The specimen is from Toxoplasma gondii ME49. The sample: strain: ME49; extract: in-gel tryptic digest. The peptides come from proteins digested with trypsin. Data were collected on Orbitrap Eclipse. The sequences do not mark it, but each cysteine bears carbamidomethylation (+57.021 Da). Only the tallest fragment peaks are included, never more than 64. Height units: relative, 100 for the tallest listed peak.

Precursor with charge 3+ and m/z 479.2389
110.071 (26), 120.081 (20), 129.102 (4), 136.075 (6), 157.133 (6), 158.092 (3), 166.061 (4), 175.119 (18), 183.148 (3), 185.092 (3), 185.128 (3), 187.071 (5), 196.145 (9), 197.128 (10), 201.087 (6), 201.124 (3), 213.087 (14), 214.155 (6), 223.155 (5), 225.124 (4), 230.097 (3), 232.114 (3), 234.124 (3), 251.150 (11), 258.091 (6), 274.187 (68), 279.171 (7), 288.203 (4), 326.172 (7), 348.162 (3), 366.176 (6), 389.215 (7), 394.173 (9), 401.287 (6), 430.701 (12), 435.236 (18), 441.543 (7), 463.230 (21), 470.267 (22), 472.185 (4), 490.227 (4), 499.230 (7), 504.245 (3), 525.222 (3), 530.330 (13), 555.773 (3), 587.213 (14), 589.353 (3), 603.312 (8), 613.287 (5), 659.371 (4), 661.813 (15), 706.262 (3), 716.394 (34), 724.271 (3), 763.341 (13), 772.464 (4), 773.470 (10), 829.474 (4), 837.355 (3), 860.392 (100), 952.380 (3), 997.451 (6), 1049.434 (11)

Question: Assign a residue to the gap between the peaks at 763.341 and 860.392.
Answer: Taking the difference yields 97.051, in agreement with proline (P), residue mass 97.053.

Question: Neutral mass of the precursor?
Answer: Result 1434.695 Da; calc: (m/z − 1.00728) × 3.

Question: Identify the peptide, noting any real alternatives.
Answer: IPDIHPCVDDVR (prob. 99%)

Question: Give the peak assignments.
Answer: 110.071 = immonium H | 158.092 = y1-17 | 175.119 = y1 | 183.148 = a2 | 185.092 = int(PD-28) | 213.087 = int(PD) | 223.155 = int(IH-28) | 230.097 = int(PC-28) | 251.150 = int(IH) | 258.091 = int(PC) | 274.187 = y2 | 326.172 = b3 | 366.176 = int(DIH) | 389.215 = y3 | 430.701 = y7^2+ | 441.543 = y11^3+ | 463.230 = int(PDIH) | 472.185 = int(PCVD) | 490.227 = y8-18^2+ | 499.230 = y8^2+ | 504.245 = y4 | 555.773 = y9^2+ | 587.213 = int(PCVDD) | 603.312 = y5 | 613.287 = y10^2+ | 661.813 = y11^2+ | 763.341 = y6 | 860.392 = y7 | 997.451 = y8